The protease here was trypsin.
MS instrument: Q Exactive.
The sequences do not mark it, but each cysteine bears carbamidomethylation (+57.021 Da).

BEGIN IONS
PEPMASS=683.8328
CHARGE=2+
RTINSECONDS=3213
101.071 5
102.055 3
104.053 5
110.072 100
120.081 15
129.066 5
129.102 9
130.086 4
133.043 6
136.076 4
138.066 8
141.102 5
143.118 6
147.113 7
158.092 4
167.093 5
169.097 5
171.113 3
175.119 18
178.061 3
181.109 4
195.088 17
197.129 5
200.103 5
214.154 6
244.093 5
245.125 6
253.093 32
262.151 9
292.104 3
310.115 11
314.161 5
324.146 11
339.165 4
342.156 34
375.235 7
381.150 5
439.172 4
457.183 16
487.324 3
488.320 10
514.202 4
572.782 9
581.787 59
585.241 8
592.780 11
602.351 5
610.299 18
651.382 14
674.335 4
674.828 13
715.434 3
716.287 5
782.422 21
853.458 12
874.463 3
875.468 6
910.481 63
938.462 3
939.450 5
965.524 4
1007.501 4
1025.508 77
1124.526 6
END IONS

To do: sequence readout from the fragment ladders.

Charge 2+ and m/z 683.8328 put the neutral mass of the precursor at 1365.651 Da.

y ladder as read from the C-terminus, with water plus a proton (19.018) as the base:
y1 175.119: +156.101 = R
y2 262.151: +87.032 = S
y3 375.235: +113.084 = L/I
y4 488.320: +113.085 = L/I
y5 651.382: +163.062 = Y
y6 782.422: +131.040 = M
y7 853.458: +71.036 = A
y8 910.481: +57.023 = G
y9 1025.508: +115.027 = D
From: last y ion; to: whole peptide (MH+); difference: 341.15 = a gap of unknown composition

Take a proton (1.007) as the start and read the b series from the N-terminus:
b ion 342.156: +341.149 = a gap of unknown composition
b ion 457.183: +115.027 = D
b ion 514.202: +57.019 = G
b ion 585.241: +71.039 = A
b ion 716.287: +131.046 = M

These steps get as far as {341.149}DGAMYLLSR, leaving the gaps open. Leu and Ile weigh the same, so both are written L.

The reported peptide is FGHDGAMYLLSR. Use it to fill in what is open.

341.149: FGH, 341.149 by calculation
Peptide mass: 1365.650 Da (calculated).

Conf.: confident, 99%
Interpreted peaks:
175.119: y1
262.151: y2
375.235: y3
488.320: y4
651.382: y5
782.422: y6
853.458: y7
910.481: y8
1025.508: y9
581.787: y10²⁺
610.299: y11²⁺
342.156: b3
457.183: b4
514.202: b5
585.241: b6
716.287: b7
158.092: y1-NH3
245.125: y2-NH3
1007.501: y9-H2O
572.782: y10-H2O²⁺
324.146: b3-H2O
439.172: b4-H2O
314.161: a3
674.828: parent-H2O²⁺
101.071: int GA-CO
129.066: int GA
167.093: int GH-CO
195.088: int GH
244.093: int DGA
253.093: int HD
310.115: int GHD
381.150: int HDGA
104.053: immonium M
110.072: immonium H
120.081: immonium F
136.076: immonium Y